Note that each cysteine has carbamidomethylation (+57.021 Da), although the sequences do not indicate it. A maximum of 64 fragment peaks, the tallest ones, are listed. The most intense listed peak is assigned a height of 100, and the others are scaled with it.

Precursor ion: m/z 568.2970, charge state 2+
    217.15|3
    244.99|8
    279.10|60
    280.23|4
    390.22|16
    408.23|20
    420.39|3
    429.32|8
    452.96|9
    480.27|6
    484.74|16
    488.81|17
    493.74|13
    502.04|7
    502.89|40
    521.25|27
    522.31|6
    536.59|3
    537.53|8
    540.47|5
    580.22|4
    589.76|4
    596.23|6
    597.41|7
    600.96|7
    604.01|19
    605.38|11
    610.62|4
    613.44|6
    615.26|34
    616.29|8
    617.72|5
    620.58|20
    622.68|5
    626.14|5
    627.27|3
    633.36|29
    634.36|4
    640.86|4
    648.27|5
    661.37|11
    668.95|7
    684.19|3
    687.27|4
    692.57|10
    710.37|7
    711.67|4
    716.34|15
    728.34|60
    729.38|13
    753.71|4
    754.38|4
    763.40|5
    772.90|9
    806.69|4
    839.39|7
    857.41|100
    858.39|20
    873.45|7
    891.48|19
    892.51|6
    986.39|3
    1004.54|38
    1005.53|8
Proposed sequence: DEKELLEFL [99%]
Modified residues: none | Formula: C52H82N10O18 | Calculated monoisotopic mass: 1134.5809 Da | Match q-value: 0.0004 | Protein: Maintenance of telomere capping protein 1 (SPCC1322.09, O94548)
Peak annotations: 857.41 [b7] | 279.10 [y2] | 728.34 [b6] | 502.89 [b8++] | 1004.54 [b8] | 615.26 [b5] | 521.25 [y4] | 408.23 [y3] | 858.39 [b7 13C] | 891.48 [y7] | 390.22 [y3-H2O] | 729.38 [b6 13C] | 244.99 [b2] | 1005.53 [b8 13C] | 710.37 [b6-H2O] | 873.45 [y7-H2O] | 839.39 [b7-H2O] | 892.51 [y7 13C] | 522.31 [y4 13C] | 763.40 [y6] | 986.39 [b8-H2O] | 217.15 [a2]

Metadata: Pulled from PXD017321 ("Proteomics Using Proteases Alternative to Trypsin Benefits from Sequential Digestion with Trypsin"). Biological source: Schizosaccharomyces pombe OY26. Conditions of this sample: strain: oy26; material: whole cell lysate; extract: in-gel digest with AspN. Proteins were subjected to digestion with Asp-N. Spectra were recorded on LTQ Orbitrap Elite using CID fragmentation. Fragment masses are of low resolution, good to about 0.5 m/z.